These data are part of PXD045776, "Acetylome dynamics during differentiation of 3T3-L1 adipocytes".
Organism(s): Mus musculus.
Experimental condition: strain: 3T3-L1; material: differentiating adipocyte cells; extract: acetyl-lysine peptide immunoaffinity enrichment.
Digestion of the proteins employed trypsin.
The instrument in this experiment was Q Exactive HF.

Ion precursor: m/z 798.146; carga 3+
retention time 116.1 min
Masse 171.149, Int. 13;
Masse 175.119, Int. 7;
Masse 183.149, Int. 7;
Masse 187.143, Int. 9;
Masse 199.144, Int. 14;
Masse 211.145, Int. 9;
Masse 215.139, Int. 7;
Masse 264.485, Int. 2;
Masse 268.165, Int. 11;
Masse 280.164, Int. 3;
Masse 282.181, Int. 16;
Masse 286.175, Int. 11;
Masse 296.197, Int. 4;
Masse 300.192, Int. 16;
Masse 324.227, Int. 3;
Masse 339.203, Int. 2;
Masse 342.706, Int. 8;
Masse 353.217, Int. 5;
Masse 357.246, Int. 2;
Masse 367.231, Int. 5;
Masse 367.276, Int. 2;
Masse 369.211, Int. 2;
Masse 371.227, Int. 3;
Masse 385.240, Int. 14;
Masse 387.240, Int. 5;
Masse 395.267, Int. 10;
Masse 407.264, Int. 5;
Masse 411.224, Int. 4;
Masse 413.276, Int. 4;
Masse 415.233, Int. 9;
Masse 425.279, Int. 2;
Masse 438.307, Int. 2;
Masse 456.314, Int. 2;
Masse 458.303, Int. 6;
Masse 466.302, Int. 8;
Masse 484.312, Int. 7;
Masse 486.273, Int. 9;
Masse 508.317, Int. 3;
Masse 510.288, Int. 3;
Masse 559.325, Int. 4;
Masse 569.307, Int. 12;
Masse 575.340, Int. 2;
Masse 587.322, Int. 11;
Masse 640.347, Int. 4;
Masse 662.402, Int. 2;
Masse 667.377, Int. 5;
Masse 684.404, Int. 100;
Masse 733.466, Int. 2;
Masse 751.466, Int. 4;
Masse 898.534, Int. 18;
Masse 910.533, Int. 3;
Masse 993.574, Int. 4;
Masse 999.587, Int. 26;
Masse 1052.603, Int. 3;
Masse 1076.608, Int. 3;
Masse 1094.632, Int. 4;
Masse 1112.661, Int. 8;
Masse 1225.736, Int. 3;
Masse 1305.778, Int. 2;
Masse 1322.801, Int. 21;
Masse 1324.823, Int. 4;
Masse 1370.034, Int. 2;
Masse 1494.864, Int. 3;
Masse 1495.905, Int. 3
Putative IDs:
1. VVTIAPGLFATPLLTTLPEK[Propionyl]VR 0.90
PTMs: propionylation on K20
Chemical formula: C113H190N26O30
Calculated monoisotopic mass: 2391.4141 Da
Share of listed intensity explained: 76%
Bond coverage: 13 of 21
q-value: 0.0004
Species: Mus musculus
Observed mass: 2391.416 Da
Peak labels: 171.15 a2; 175.12 y1; 183.15 internal PL-CO; 187.14 internal TI-CO; 199.14 b2; 211.15 internal PL; 215.14 internal TI; 268.17 internal PGL; 282.18 b3-H2O; 286.18 internal TIA; 300.19 b3; 324.23 internal PLL; 339.20 internal IAPG; 342.71 y5²⁺; 395.27 b4-H2O; 411.22 internal PEK[Propionyl]; 413.28 b4; 415.23 internal PGLF; 456.31 a5; 458.30 y3; 466.30 b5-H2O; 484.31 b5; 486.27 internal PGLFA; 510.29 internal PEK[Propionyl]V; 667.38 y5-NH3; 684.40 y5; 733.47 b8-H2O; 751.47 b8; 898.53 b9; 999.59 y8; 1052.60 b11-H2O; 1112.66 y9; 1225.74 y10; 1305.78 y11-NH3; 1322.80 y11